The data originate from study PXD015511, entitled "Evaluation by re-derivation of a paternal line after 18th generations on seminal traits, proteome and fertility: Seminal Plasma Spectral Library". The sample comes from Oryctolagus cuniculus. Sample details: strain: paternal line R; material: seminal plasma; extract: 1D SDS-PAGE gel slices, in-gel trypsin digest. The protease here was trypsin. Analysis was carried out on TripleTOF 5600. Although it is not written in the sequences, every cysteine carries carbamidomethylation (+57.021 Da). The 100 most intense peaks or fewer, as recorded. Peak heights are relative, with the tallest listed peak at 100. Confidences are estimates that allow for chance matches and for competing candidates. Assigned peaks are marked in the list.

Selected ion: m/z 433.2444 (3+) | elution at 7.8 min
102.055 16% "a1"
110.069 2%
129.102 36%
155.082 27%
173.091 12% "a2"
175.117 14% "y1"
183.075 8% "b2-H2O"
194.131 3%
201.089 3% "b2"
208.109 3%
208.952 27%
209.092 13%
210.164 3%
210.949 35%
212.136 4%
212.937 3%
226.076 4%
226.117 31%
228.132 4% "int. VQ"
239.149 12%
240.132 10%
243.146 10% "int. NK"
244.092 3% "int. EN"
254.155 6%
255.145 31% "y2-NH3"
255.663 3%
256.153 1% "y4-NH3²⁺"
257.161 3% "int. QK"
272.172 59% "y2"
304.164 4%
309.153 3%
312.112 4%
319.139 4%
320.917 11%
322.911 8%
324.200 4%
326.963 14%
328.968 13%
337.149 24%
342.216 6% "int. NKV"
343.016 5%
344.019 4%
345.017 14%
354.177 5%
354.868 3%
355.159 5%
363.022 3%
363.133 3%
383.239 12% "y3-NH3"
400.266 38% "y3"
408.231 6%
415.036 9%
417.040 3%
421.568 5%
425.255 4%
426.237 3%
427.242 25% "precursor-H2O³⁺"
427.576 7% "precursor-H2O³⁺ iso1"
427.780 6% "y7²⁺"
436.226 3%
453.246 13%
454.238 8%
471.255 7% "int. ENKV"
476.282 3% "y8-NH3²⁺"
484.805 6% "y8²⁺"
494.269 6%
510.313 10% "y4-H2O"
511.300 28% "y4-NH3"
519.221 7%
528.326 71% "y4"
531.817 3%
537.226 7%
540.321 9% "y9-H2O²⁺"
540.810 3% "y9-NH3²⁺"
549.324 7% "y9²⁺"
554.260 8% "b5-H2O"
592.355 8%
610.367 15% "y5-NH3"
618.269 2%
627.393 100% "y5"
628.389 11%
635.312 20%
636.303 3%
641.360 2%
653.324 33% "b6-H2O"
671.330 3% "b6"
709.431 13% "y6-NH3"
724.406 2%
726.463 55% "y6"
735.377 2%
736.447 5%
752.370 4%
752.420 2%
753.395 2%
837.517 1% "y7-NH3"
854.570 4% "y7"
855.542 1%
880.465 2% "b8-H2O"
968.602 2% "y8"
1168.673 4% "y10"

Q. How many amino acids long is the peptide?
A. Residue count: 11.

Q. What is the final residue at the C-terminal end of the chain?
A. Arginine, written R.

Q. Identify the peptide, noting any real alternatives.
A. {"EAENKVVQKPR": "99%"}

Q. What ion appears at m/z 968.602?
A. At m/z 968.602: y8, corresponding to the last 8 residues (NKVVQKPR), charge 1+.

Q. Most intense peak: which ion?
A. The annotation at m/z 627.393 is y5, which stands for the last 5 residues (VQKPR), charge 1+.

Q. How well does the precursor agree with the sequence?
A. The error is -2.8 ppm, given a calculated m/z of 433.2456.

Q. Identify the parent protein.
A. Polymeric immunoglobulin receptor (PIGR, G1T763), residues 603 to 613.